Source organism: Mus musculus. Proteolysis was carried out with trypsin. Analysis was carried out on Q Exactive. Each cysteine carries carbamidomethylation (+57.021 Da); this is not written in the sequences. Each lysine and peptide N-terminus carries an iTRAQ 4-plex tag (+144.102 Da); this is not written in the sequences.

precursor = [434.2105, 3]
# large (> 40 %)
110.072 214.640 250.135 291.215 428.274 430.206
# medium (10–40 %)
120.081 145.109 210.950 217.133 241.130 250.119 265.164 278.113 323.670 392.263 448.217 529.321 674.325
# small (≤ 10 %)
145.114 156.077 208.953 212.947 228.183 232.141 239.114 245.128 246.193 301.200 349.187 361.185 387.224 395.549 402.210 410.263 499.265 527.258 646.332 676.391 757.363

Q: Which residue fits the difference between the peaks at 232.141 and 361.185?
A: Peak-to-peak difference 129.044; matches glutamate (E), residue mass 129.043.

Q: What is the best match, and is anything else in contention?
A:
1. SES[Phospho]PFTHK (confident)

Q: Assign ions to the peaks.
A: H immonium at 110.072, F immonium at 120.081, tag ion at 145.109, y(2)²⁺ at 214.640, internal-PF-CO at 217.133, b(1) at 232.141, internal-TH at 239.114, internal-PF at 245.128, y(3)²⁺ at 265.164, y(1) at 291.215, b(2) at 361.185, y(5)²⁺ at 387.224, y(2)-H2O at 410.263, y(2) at 428.274, b(3)-H3PO4 at 430.206, b(4)-H3PO4 at 527.258, y(3) at 529.321, b(5)-H3PO4 at 674.325, y(4) at 676.391

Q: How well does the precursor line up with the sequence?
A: Computed m/z 434.2107, giving -0.6 ppm error.

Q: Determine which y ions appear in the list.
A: y1, y2, y3, y4 and y5.

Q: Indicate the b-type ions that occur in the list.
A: b1 and b2.